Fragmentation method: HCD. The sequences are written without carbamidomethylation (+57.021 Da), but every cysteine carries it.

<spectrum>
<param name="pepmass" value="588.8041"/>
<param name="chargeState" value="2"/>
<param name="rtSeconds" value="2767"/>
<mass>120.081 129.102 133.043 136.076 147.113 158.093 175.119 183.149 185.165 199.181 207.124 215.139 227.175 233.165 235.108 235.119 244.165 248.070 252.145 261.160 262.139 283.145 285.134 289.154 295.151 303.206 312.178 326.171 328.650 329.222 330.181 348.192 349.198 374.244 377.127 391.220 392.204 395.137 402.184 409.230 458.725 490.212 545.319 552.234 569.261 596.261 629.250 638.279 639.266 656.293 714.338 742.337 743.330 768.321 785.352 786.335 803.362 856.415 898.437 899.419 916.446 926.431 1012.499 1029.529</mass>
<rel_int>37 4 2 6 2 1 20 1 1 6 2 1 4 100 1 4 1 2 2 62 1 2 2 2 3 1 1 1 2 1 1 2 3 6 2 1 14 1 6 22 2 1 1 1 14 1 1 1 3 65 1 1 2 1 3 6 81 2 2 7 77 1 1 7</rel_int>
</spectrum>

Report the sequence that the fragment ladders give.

With m/z 588.8041 and charge 2+, the precursor has a neutral mass of 1175.594 Da.

Stepping through the y ions from the C-terminus, beginning from water plus a proton (19.018):
y1 175.119: +156.101 = R
y2 312.178: +137.059 = H
y3 409.230: +97.052 = P
y4 569.261: +160.031 = C(+57.02)
y5 656.293: +87.032 = S
y6 803.362: +147.069 = F
y7 916.446: +113.084 = L/I
y8 1029.529: +113.083 = L/I
Gap between the last y ion and the whole peptide (MH+): 147.07 = F

We read the b series from the N-terminus, starting from a proton (1.007):
b2 261.160: +260.153 = a gap that fits F + L/I (order open)
b3 374.244: +113.084 = L/I

FLLFSCPHR is the matched peptide, and its calculated mass is 1175.591 Da. Note that the steps do not separate L from I.

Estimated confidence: 0.99
Matched peaks: {"y1 +R": 175.119, "y2 +H": 312.178, "y3 +P": 409.230, "y4 +C": 569.261, "y4++": 285.134, "y5 +S": 656.293, "y5++": 328.650, "y6 +F": 803.362, "y6++": 402.184, "y7 +L": 916.446, "y7++": 458.725, "y8 +L": 1029.529, "b2 +FL": 261.160, "b3 +L": 374.244, "y1-NH3": 158.093, "y2-NH3": 295.151, "y3-H2O": 391.220, "y3-NH3": 392.204, "y4-NH3": 552.234, "y5-H2O": 638.279, "y5-NH3": 639.266, "y6-H2O": 785.352, "y6-NH3": 786.335, "y7-H2O": 898.437, "y7-NH3": 899.419, "y8-NH3": 1012.499, "a2": 233.165, "int. LL-CO": 199.181, "int. PH-CO": 207.124, "int. LL": 227.175, "int. FS": 235.108, "int. PH": 235.119, "int. SC": 248.070, "int. LFS-H2O": 330.181, "int. LFS": 348.192, "int. FSC-H2O": 377.127, "int. FSC": 395.137, "immonium F": 120.081, "immonium C(cam)": 133.043}